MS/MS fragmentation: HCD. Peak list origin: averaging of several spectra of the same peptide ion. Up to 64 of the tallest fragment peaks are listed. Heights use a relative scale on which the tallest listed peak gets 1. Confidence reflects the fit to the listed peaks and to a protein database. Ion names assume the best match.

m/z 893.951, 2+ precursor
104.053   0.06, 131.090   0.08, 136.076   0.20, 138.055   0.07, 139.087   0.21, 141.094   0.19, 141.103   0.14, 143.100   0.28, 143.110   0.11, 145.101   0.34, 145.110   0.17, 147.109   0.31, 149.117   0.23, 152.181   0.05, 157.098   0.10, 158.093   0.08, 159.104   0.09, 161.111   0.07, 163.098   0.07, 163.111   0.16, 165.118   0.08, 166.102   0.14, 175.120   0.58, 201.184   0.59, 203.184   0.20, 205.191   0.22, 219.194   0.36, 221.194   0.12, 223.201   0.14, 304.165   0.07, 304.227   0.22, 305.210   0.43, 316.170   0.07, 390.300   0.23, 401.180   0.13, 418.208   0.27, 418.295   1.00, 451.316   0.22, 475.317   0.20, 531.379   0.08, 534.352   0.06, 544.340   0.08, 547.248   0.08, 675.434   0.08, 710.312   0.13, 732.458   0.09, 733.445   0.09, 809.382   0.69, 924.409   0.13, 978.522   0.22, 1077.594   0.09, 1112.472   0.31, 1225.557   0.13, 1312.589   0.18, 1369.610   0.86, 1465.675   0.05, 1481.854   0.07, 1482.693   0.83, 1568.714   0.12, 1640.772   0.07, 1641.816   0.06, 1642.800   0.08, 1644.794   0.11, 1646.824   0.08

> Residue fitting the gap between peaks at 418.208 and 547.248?
The residue mass of glutamate (E) is 129.043, which matches the gap of 129.040.

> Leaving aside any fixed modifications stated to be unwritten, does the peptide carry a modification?
Reportable modification: yes; an iTRAQ 8-plex tag on the N-terminus.

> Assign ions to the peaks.
104.053: imm M
136.076: imm Y
158.093: y1-NH3+
175.120: y1+
304.165: y2+
305.210: tag ion
390.300: a1+
401.180: y3-NH3+
418.208: y3+
418.295: b1+
475.317: b2+
534.352: a3+
544.340: b3-H2O+
547.248: y4+
675.434: b4+
710.312: y5+
732.458: b5+
809.382: y6+
924.409: y7+
978.522: b7+
1077.594: b8+
1112.472: y9+
1225.557: y10+
1312.589: y11+
1369.610: y12+

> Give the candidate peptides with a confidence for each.
[+304.2054]-IGSLGMDVYENER (confidence 99%)

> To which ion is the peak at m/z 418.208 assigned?
Peak m/z 418.208 -> y3+: the last 3 residues (NER), charge 1+.